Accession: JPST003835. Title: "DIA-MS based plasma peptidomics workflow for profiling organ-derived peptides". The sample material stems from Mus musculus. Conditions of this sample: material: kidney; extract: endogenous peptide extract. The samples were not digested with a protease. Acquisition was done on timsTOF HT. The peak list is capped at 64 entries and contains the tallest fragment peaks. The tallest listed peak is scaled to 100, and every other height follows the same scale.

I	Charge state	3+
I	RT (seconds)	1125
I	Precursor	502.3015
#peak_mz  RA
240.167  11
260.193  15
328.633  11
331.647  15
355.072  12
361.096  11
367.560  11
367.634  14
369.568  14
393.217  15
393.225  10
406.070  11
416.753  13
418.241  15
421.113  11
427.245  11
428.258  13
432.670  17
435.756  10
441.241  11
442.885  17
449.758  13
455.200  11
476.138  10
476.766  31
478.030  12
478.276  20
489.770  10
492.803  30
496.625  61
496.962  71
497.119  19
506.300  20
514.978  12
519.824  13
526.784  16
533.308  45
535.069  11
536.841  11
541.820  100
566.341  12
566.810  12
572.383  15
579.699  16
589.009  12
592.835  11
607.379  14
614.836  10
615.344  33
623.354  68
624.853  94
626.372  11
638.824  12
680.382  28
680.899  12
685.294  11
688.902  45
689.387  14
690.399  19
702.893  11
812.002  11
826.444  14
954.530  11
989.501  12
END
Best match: KKGERADLIAYLK
Estimated confidence: 99%
Mods: none
Chemical formula: C68H117N19O19
Monoisotopic mass: 1503.8773 Da
Bond coverage: 7 of 12
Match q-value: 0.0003
Protein: Cytochrome c, somatic (Cycs, P62897)
Residues: 88-100
Taxon: Mus musculus
Neutral mass: 1503.883 Da
Stretches of unproven order: G3-D7, L12-K13
Peak annotations:
y2 +LK	260.193
y5 +IAY	607.379
y11 2+	624.853
y12 2+ +K	688.902
b7 2+	393.217
b8 2+ +L	449.758
b9 2+ +I	506.300
b10 2+ +A	541.820
b11 2+ +Y	623.354
y12-NH3 2+	680.382
b2-NH3	240.167
b8-NH3 2+	441.241
b10-NH3 2+	533.308
b11-NH3 2+	614.836
p-NH3 3+	496.625
p-NH3 3+ M+1	496.962